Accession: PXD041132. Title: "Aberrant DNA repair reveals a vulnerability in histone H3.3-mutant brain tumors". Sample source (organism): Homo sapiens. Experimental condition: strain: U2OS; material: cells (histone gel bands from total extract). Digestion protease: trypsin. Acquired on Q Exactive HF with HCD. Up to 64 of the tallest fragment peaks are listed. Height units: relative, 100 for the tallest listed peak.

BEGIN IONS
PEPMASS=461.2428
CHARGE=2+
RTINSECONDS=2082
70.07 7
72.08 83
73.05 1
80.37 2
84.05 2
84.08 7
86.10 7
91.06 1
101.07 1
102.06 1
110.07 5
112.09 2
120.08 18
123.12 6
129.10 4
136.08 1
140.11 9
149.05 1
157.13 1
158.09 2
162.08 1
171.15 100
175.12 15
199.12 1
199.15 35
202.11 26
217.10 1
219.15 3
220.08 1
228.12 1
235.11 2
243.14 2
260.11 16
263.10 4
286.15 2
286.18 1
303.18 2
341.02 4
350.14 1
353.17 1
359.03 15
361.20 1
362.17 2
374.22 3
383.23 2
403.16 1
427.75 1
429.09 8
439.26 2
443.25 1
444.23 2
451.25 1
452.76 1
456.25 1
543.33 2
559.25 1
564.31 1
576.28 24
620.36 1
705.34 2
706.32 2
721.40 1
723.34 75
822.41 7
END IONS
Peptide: VVFDSAQR
Conf.: confident
Mods: none
Precursor error: -0.6 ppm
Intensity explained: 71%
Species: Homo sapiens
Residues the ladder does not order: D4-S5
Labelled peaks: [(171.15, "a2+"), (72.08, "V immonium"), (723.34, "y6+"), (199.15, "b2+"), (576.28, "y5+"), (120.08, "F immonium"), (175.12, "y1+"), (822.41, "y7+"), (263.10, "internal FD"), (374.22, "y3+"), (362.17, "y6++"), (706.32, "y6-NH3+"), (235.11, "internal FD-CO"), (158.09, "y1-NH3+"), (112.09, "R-NH3 immonium"), (84.05, "Q-NH3 immonium"), (705.34, "y6-H2O+"), (444.23, "y4-NH3+"), (303.18, "y2+"), (101.07, "Q immonium"), (353.17, "y6-H2O++"), (350.14, "internal FDS"), (559.25, "y5-NH3+")]